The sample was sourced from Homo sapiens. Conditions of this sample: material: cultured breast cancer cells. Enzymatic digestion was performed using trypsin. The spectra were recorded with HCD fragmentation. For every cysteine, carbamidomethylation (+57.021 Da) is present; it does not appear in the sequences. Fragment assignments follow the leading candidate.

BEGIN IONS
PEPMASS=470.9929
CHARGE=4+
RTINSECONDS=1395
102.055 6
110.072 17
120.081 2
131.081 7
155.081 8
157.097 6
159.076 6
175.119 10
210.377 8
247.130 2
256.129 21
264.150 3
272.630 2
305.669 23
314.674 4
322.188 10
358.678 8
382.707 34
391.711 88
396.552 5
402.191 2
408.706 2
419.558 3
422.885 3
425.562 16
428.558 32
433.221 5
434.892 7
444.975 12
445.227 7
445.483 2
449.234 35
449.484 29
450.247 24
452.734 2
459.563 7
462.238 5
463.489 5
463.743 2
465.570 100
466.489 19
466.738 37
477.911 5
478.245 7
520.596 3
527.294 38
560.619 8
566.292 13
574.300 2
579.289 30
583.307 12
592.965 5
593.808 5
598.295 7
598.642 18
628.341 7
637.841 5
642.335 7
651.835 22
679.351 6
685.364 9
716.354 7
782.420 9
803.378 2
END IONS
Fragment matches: 175.12: y1 +R, 322.19: y2 +F, 450.25: y3 +Q, 579.29: y4 +E, 716.35: y5 +H, 358.68: y5²⁺, 803.38: y6 +S, 402.19: y6²⁺, 593.81: y9²⁺ +QRV, 642.34: y10²⁺ +P, 428.56: y10³⁺, 566.29: y13³⁺ +QRE, 598.64: y14³⁺ +P, 449.23: y14⁴⁺, 598.30: b5, 583.31: b10²⁺, 651.84: b11²⁺ +H, 434.89: b11³⁺, 477.91: b12³⁺ +E, 520.60: b13³⁺ +Q, 433.22: y3-NH3, 574.30: b10-H2O²⁺, 157.10: a2, 466.49: precursor-H2O⁴⁺, 466.74: precursor-NH3⁴⁺, 102.06: imm(E), 110.07: imm(H), 120.08: imm(F), 449.48: y14⁴⁺ isotope, 478.25: b12³⁺ isotope
Peptide: SPQREPQRVSHEQFR
Conf.: 99%
Modified residues: none
Molecular formula: C79H125N29O25
Matched intensity: 46%
Protein's organism: Homo sapiens
Measured neutral mass: 1879.942 Da
Residues whose order the peaks leave open: Q3-E5, Q7-V9